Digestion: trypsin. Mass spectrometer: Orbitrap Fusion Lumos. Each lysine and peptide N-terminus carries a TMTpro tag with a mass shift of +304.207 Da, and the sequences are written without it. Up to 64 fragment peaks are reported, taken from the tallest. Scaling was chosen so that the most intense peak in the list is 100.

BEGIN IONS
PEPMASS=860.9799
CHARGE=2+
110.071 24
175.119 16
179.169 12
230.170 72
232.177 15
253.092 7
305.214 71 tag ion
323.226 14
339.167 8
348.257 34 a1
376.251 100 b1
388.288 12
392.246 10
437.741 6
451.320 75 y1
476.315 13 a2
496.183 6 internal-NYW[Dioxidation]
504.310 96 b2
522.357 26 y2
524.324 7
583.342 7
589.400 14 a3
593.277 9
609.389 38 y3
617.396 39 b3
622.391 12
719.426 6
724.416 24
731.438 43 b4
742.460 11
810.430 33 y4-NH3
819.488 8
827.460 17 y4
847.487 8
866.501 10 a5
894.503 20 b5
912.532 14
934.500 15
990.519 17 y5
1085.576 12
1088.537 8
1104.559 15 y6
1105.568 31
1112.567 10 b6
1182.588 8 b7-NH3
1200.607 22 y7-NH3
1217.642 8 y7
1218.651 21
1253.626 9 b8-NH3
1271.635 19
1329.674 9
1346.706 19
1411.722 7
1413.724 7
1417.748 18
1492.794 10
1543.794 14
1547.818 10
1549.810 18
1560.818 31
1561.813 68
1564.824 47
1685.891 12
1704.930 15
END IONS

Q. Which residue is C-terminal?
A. K (lysine).

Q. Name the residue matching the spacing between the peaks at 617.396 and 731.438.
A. A residue mass of 114.043, that of asparagine (N), matches the observed gap of 114.042.

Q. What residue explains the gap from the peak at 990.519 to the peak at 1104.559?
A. A difference of 114.040 is observed; it matches asparagine (N), residue mass 114.043.

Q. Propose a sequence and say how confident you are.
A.
1. AQLNYW[Dioxidation]SAK (0.90)

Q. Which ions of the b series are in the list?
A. b1, b2, b3, b4, b5 and b6.

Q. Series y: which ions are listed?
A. y1, y2, y3, y4, y5, y6 and y7.